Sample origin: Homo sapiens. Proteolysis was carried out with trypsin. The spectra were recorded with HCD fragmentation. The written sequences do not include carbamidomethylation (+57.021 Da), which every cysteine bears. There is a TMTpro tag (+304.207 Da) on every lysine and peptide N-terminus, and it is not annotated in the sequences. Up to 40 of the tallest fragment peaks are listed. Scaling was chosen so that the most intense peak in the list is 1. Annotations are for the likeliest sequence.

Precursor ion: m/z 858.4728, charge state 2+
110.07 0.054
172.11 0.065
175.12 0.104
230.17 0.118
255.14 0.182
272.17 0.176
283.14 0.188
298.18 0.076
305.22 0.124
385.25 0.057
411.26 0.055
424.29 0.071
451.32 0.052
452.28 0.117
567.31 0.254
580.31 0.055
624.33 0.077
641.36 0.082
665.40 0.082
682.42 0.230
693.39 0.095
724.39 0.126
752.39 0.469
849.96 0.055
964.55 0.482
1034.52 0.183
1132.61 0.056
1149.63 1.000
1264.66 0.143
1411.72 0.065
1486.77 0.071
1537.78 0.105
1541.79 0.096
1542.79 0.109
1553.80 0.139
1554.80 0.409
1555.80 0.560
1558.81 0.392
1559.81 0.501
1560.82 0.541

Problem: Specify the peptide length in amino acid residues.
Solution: It contains 13 residues.

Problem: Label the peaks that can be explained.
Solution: 175.12 -> y(1) +R, 272.17 -> y(2) +P, 385.25 -> y(3) +L, 682.42 -> y(6) +PSL, 964.55 -> y(9) +PGQ, 1149.63 -> y(11) +GQ, 1264.66 -> y(12) +D, 452.28 -> b(1) +F, 567.31 -> b(2) +D, 624.33 -> b(3) +G, 752.39 -> b(4) +Q, 1034.52 -> b(7) +PGQ, 255.14 -> y(2)-NH3, 665.40 -> y(6)-NH3, 1132.61 -> y(11)-NH3, 424.29 -> a(1), 724.39 -> a(4), 849.96 -> parent-NH3++, 283.14 -> int(GQP), 298.18 -> int(PSL), 411.26 -> int(PSLL), 580.31 -> int(PGQPSL), 305.22 -> whole tag

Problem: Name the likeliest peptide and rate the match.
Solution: FDGQPGQPSLLPR (0.99)

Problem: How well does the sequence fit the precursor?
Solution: A theoretical m/z of 858.4736 puts the error at -1.0 ppm.